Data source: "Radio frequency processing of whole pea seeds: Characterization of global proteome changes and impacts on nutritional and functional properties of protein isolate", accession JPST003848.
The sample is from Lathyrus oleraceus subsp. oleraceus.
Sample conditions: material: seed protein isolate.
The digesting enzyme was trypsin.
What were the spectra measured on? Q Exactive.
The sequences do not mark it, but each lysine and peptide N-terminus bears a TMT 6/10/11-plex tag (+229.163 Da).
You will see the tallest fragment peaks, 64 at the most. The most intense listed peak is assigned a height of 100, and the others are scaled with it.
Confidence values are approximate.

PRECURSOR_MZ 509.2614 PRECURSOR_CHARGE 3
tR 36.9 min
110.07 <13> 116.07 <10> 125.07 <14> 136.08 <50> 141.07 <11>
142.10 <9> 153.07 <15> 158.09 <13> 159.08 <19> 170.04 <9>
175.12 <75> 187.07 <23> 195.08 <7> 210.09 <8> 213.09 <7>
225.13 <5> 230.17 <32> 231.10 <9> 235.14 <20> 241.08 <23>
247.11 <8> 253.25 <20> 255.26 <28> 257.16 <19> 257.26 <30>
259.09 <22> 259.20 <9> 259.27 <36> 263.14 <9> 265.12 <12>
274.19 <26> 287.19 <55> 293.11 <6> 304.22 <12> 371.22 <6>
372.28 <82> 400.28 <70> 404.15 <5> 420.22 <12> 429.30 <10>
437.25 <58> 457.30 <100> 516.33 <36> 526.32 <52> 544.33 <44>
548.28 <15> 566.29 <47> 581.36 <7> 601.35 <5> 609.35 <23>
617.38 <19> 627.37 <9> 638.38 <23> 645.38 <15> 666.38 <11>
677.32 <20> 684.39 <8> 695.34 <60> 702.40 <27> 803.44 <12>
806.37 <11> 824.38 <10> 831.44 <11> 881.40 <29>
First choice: GIGSTGEEEYVR [confident]
Modified residues: only the fixed ones
Formula: C62[13C]4H105N16[15N]O24
Calculated monoisotopic mass: 1524.7623 Da
Mass error: +0.1 ppm
Intensity explained: 79%
Bonds covered: 11 of 11
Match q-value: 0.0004
From protein: Dehydrin (KIW84_011009, A0A9D4YMF5)
Protein's organism: Pisum sativum
Neutral mass: 1524.762 Da
Stretches of unproven order: none
Peak annotations: imm. Y at 136.08 | int(TG-H2O) at 141.07 | y1-NH3 at 158.09 | int(TG) at 159.08 | y1 at 175.12 | int(GE) at 187.07 | intact tag at 230.17 | int(EE-CO) at 231.10 | int(YV-CO) at 235.14 | int(EE-H2O) at 241.08 | y2-NH3 at 257.16 | int(EE) at 259.09 | a1 at 259.20 | int(YV) at 263.14 | int(EY-CO) at 265.12 | y2 at 274.19 | b1 at 287.19 | int(EY) at 293.11 | a2 at 372.28 | b2 at 400.28 | y3-NH3 at 420.22 | a3 at 429.30 | y3 at 437.25 | b3 at 457.30 | a4 at 516.33 | b4-H2O at 526.32 | b4 at 544.33 | y4-H2O at 548.28 | y4 at 566.29 | a5 at 617.38 | b5-H2O at 627.37 | b5 at 645.38 | y5-H2O at 677.32 | b6-H2O at 684.39 | y5 at 695.34 | b6 at 702.40 | a7 at 803.44 | y6-H2O at 806.37 | y6 at 824.38 | b7 at 831.44 | y7 at 881.40